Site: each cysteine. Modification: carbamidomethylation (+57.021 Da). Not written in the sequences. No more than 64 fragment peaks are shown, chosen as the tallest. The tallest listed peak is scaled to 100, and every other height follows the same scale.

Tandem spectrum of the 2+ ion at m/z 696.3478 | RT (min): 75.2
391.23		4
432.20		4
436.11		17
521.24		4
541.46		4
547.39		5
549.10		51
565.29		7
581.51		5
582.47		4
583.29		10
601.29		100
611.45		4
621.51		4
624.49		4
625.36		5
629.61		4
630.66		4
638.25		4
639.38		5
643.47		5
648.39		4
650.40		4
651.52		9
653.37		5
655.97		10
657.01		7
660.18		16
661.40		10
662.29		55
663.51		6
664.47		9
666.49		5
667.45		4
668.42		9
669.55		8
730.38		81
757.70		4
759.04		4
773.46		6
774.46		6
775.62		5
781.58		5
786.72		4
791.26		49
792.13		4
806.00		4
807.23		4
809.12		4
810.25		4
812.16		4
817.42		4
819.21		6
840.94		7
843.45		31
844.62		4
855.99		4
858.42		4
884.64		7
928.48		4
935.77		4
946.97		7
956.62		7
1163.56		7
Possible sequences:
#1 [Formyl]-FMELLEPLSER (fairly high, 90%)
Calculated monoisotopic mass: 1390.6803 Da; Intensity explained: 59%; Cleavages seen: 5 of 10; Taxon: Mus musculus; Observed mass: 1390.681 Da
Fragment assignments: 391.23 = y3, 436.11 = b3, 521.24 = a4, 549.10 = b4, 583.29 = y5-H2O, 601.29 = y5, 662.29 = b5, 730.38 = y6, 791.26 = b6, 792.13 = b6+i, 843.45 = y7, 844.62 = y7+i

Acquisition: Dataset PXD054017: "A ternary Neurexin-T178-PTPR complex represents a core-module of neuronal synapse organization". Species in the dataset: Mus musculus and Rattus norvegicus. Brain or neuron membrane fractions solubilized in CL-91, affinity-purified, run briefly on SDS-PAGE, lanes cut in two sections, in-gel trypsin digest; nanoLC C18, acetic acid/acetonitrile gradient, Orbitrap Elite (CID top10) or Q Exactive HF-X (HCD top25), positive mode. The digestion used trypsin. Fragmentation: CID. Expect fragment mass errors of up to 0.5 m/z.